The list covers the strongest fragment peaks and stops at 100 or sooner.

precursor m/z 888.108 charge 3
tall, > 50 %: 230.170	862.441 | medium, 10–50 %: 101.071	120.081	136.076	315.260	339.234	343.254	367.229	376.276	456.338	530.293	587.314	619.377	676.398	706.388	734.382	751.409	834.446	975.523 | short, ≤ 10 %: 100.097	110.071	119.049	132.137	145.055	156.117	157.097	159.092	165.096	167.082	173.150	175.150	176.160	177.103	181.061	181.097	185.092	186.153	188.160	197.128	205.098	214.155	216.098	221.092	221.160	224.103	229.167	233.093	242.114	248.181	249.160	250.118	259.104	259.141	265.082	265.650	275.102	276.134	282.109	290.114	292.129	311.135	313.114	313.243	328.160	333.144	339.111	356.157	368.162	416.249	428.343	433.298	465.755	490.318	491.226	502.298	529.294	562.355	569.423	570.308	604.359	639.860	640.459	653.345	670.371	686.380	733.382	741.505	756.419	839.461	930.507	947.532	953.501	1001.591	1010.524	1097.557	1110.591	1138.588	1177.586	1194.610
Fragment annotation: 376.276 y1 | 562.355 y2 | 619.377 y3 | 676.398 y4 | 839.461 y5 | 953.501 y6 | 1010.524 y7 | 1097.557 y8 | 1194.610 y9 | 367.229 b1 | 530.293 b2 | 265.650 b2²⁺ | 587.314 b3 | 734.382 b4 | 862.441 b5 | 975.523 b6 | 1138.588 b7 | 1177.586 y9-NH3 | 339.234 a1 | 502.298 a2 | 706.388 a4 | 834.446 a5 | 947.532 a6 | 1110.591 a7 | 157.097 int(PS-CO) | 167.082 int(PS-H2O) | 177.103 int(GF-CO) | 185.092 int(PS) | 205.098 int(GF) | 216.098 int(QS) | 221.092 int(YG) | 224.103 int(PSG-H2O) | 242.114 int(PSG) | 259.104 int(SGN) | 276.134 int(FQ) | 292.129 int(YQ) | 356.157 int(PSGN) | 368.162 int(YGF) | 101.071 imm. Q | 110.071 imm. H | 120.081 imm. F | 136.076 imm. Y | 159.092 imm. W | 230.170 whole tag
Likeliest peptide: [TMT6plex]-HYGFQLYQSDPSGNYGGWK[TMT6plex], secure
Molecular formula: C118[13C]8H174N28[15N]2O34
Theoretical neutral mass: 2661.3018 Da
Share of listed intensity explained: 75%
Bond coverage: 16 of 18
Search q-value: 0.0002
Protein's organism: Homo sapiens
Observed mass: 2661.302 Da
Residues the ladder does not order: Q8-D10

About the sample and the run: Sample organism: Homo sapiens. Conditions of this sample: material: secretome (cell culture supernatant). Protease used: trypsin. The peptides were measured on Q Exactive.